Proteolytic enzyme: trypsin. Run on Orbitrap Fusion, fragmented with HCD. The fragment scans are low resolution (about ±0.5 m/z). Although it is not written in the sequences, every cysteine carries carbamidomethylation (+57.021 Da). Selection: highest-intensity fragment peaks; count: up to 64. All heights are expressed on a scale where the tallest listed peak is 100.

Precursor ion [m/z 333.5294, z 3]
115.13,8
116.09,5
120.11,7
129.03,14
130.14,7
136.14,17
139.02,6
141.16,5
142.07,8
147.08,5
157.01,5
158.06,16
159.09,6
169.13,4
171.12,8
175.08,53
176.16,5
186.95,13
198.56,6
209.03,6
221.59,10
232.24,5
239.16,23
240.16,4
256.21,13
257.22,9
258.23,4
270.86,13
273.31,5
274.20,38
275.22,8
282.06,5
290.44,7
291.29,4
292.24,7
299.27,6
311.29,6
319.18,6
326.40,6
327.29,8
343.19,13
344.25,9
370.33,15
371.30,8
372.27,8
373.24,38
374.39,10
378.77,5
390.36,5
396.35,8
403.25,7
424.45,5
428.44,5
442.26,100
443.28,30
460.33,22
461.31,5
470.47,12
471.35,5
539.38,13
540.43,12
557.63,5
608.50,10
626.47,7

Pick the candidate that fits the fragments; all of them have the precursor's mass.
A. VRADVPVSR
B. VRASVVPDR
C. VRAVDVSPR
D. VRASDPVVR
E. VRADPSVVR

Choice E, VRADPSVVR.

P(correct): 99%
Fragment annotation: y(1) = 175.08 | y(2) = 274.20 | y(3) = 373.24 | y(4) = 460.33 | y(7)++ = 372.27 | b(2) = 256.21 | b(3) = 327.29 | b(4) = 442.26 | b(2)-NH3 = 239.16 | a(3) = 299.27 | b(4)++ or y(4)-H2O++ = 221.59 | b(5) or y(5)-H2O = 539.38 | y(3) isotope = 374.39 | b(4) isotope = 443.28 | y(4) isotope = 461.31